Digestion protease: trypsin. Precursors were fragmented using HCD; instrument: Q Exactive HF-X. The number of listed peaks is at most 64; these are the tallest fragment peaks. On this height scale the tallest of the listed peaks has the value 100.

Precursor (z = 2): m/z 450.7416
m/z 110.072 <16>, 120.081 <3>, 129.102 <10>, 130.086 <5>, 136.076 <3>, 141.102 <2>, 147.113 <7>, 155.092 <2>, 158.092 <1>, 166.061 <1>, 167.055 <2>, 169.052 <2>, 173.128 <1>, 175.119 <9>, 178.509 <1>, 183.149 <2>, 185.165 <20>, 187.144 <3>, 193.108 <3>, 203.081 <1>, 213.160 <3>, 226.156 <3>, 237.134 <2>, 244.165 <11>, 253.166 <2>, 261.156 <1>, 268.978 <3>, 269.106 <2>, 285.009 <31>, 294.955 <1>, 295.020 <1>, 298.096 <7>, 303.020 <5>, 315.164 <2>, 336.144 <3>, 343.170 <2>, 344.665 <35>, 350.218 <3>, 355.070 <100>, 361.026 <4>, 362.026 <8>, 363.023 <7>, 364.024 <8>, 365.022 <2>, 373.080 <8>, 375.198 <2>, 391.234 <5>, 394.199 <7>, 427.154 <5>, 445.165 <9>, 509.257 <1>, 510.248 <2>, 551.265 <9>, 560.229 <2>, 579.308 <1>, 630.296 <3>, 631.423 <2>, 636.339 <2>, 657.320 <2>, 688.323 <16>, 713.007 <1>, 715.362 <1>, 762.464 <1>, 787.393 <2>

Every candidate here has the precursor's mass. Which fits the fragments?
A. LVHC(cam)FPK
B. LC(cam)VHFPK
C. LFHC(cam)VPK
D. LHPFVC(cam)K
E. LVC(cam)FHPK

The answer is LVHC(cam)FPK, option A. Matching the b and y ions to the spectrum gives 12 for A, 7 for B, 6 for C, 3 for D and 8 for E.

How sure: high
What each peak is: 344.665 y5++, 185.165 a2, 688.323 y5, 110.072 imm. H, 244.165 y2, 129.102 y1-H2O, 551.265 y4, 445.165 int(HC(cam)F), 147.113 y1, 394.199 y6++, 130.086 y1-NH3, 391.234 y3, 213.160 b2, 350.218 b3, 226.156 y2-H2O, 120.081 imm. F, 787.393 y6, 510.248 b4, 657.320 b5